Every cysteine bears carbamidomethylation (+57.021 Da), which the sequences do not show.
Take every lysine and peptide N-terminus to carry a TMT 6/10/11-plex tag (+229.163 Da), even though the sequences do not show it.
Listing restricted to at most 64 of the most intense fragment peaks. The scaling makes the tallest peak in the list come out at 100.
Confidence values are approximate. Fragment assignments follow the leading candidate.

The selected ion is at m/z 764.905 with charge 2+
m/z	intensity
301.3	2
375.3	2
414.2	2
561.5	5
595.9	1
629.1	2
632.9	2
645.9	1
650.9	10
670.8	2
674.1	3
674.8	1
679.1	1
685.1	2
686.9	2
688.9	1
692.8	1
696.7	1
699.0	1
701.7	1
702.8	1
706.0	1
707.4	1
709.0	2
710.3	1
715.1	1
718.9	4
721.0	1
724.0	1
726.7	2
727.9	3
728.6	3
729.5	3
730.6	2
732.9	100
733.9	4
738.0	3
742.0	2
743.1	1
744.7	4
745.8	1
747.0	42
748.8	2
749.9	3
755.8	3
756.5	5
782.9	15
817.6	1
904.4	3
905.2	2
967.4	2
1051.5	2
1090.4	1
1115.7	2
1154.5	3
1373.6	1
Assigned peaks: none
Candidate peptides: unassigned

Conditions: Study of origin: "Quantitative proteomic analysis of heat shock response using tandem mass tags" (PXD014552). The sample under study is from Saccharomyces cerevisiae. Conditions of this sample: run type: fraction series; method: TMT 2-plex, multinotch SPS-MS3, Orbitrap Fusion; fraction: super-fraction 6. Fragment masses are of low resolution, good to about 0.5 m/z.